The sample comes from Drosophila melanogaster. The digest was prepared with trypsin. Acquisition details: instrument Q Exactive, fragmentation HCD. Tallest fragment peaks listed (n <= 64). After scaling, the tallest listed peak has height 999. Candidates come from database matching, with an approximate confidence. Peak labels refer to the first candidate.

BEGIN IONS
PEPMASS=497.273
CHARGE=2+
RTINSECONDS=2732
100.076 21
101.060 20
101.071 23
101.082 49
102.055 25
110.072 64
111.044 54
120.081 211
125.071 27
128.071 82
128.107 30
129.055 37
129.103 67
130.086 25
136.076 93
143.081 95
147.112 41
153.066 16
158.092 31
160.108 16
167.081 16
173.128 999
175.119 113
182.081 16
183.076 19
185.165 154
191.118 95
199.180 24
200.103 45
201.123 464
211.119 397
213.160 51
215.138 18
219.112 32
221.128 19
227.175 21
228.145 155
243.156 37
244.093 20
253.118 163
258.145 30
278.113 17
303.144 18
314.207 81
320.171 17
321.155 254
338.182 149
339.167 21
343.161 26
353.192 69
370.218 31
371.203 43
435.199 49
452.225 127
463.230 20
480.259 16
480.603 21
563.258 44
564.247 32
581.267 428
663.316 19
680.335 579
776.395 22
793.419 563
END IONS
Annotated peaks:
175.119  y1
338.182  y2
452.225  y3
581.267  y4
680.335  y5
793.419  y6
201.123  b2
314.207  b3
158.092  y1-NH3
320.171  y2-H2O
321.155  y2-NH3
435.199  y3-NH3
563.258  y4-H2O
663.316  y5-NH3
776.395  y6-NH3
173.128  a2
185.165  int. LV-CO
199.180  int. LL-CO
213.160  int. LV
227.175  int. LL
244.093  int. EN
278.113  int. NY
343.161  int. VEN
102.055  imm(E)
136.076  imm(Y)
Interpretation: SLLVENYR - 99%
Mods: none | Molecular formula: C44H72N12O14 | Cleavages seen: 6 of 7 | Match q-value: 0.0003 | Protein: MIP05919p (Dmel\CG4884, Q9VAX9) | Location: 169-176